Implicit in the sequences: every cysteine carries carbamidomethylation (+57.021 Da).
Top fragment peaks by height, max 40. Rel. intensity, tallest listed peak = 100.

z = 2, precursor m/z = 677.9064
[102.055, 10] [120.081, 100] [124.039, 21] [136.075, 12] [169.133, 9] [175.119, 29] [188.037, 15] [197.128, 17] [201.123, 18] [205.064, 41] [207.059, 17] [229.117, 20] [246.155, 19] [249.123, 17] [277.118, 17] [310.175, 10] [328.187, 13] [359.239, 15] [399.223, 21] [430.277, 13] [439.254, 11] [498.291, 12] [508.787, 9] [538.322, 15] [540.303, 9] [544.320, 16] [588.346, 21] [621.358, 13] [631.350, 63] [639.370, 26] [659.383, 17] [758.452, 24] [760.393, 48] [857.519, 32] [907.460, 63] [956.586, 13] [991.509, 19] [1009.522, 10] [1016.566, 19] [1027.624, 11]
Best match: EVVAVVVAGVIGSR
How sure: 98%
Also possible: n/a
Formula: C60H107N17O18 | Precursor mass error: +0.2 ppm | Bond coverage: 8 of 13 | From protein: Uncharacterized protein (Esi_0293_0017, D8LKD4) | Organism: Ectocarpus siliculosus | Neutral mass: 1353.798 Da
Ions assigned:
a_1 102.055
y_1 175.119
a_2 201.123
b_2 229.117
b_3-H2O 310.175
b_3 328.187
b_4 399.223
b_5 498.291
y_6 588.346
y_7 659.383
y_8 758.452
y_9 857.519
y_10 956.586
y_11 1027.624

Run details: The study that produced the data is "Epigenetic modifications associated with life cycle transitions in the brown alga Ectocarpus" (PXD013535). Taxon: Ectocarpus siliculosus. Experimental condition: strain: Ec32; material: histones from isolated nuclei; extract: acid-extracted histones, SDS-PAGE gel band, protease digest. The digest was prepared with trypsin. Measured on Q Exactive HF-X (HCD).